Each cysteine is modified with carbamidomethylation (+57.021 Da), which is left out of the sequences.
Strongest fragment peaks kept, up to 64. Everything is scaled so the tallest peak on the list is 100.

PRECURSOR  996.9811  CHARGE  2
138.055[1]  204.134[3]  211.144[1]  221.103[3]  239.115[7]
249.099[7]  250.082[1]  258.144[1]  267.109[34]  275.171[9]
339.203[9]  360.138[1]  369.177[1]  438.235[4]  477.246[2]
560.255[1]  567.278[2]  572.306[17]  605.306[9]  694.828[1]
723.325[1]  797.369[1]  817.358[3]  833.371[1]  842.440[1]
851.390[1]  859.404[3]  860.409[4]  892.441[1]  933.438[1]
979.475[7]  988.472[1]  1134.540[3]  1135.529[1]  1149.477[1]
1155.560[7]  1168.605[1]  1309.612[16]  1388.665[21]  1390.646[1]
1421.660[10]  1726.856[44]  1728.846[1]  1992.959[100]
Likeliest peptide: HEPLQPSAHHSAEPAEAGK
Match confidence: 90%
Modified residues: none
Chemical formula: C85H129N27O29
Precursor mass error: +1.4 ppm
Share of listed intensity explained: 83%
Bonds covered: 8 of 18
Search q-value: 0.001
Protein: Methyl-CpG-binding protein 2 (Mecp2, Q9Z2D6)
Residues: 43-61
Species: Mus musculus
Peak identities:
138.055[1](n/a)  204.134[3](y2)  211.144[1](int. PL)  221.103[3](n/a)  239.115[7](a2)
249.099[7](b2-H2O)  250.082[1](n/a)  258.144[1](y3-NH3)  267.109[34](b2)  275.171[9](y3)
339.203[9](int. PLQ)  360.138[1](n/a)  369.177[1](int. AEPA)  438.235[4](n/a)  477.246[2](b4)
560.255[1](n/a)  567.278[2](y11²⁺)  572.306[17](y6)  605.306[9](b5)  694.828[1](y14²⁺)
723.325[1](n/a)  797.369[1](n/a)  817.358[3](n/a)  833.371[1](n/a)  842.440[1](n/a)
851.390[1](b16-NH3²⁺)  859.404[3](n/a)  860.409[4](n/a)  892.441[1](n/a)  933.438[1](n/a)
979.475[7](b9-H2O)  988.472[1](prec-NH3²⁺)  1134.540[3](b10)  1135.529[1](n/a)  1149.477[1](n/a)
1155.560[7](n/a)  1168.605[1](n/a)  1309.612[16](n/a)  1388.665[21](y14)  1390.646[1](n/a)
1421.660[10](b13)  1726.856[44](y17)  1728.846[1](n/a)  1992.959[100](prec)

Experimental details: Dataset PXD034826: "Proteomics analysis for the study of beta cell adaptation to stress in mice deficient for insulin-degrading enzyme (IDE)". The sample was sourced from Mus musculus. Sample conditions: strain: NOD; material: pancreatic islets. The protease here was trypsin. Acquisition was done on timsTOF. The software merged each recognised isotope cluster into one peak at charge 1.